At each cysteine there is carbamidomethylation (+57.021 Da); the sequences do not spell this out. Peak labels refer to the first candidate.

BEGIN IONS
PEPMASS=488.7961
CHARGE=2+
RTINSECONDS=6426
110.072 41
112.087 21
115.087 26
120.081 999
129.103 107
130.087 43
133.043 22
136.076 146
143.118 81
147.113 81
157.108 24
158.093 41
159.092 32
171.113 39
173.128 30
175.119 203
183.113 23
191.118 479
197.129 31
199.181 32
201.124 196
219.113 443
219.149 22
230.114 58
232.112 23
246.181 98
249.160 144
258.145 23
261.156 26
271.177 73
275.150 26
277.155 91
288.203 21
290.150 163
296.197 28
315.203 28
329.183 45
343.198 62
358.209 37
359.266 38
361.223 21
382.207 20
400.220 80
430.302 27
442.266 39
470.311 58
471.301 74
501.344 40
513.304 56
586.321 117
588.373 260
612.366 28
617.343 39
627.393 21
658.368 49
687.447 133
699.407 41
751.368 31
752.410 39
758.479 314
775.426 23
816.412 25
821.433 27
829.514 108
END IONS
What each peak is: y1 +K = 147.113, y2 +V = 246.181, y3 +I = 359.266, y4 +A = 430.302, y5 +A = 501.344, y6 +S = 588.373, y7 +V = 687.447, y8 +A = 758.479, y9 +A = 829.514, b2 +FA = 219.113, b3 +A = 290.150, y1-H2O = 129.103, y1-NH3 = 130.087, a2 = 191.118, int AV-CO = 143.118, int AV = 171.113, int SAA = 230.114, int AVS = 258.145, int AAVS = 329.183, int SAAI = 343.198, immonium F = 120.081
Plausible peptides:
1. FAAVSAAIVK (almost certain)
Modifications: none; Calculated mass: 975.5753 Da; Precursor error: +2.4 ppm; Explained intensity: 63%; Bond coverage: 9 of 9; Protein match: Acetyl-CoA acetyltransferase, cytosolic (ACAT2, Q9BWD1); Position in protein: 324-333

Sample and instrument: The sample derives from Homo sapiens. The sample: strain: HEK293T; material: cells; method: Q Exactive, data-dependent MS/MS. The spectra were recorded with HCD fragmentation.